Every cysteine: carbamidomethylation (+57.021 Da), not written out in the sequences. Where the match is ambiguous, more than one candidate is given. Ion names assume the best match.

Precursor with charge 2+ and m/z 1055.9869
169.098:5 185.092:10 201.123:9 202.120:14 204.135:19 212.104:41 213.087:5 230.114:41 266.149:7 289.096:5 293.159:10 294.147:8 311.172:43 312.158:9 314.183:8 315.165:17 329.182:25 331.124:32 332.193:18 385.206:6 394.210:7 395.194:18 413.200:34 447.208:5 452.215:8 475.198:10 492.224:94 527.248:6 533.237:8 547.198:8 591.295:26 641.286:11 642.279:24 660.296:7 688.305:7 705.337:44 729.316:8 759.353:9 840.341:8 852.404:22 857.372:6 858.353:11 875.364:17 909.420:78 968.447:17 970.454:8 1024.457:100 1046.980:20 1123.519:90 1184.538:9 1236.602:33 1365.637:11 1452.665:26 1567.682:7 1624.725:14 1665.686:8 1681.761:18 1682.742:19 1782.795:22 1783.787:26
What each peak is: -
Candidate sequences: none found

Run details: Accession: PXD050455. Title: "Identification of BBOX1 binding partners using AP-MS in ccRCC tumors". Species: Homo sapiens. Recorded for this sample: material: cell-derived xenograft tumor; extract: HA-agarose immunoprecipitate, tryptic digest. Digest: trypsin. Data were collected with HCD fragmentation on Q Exactive HF.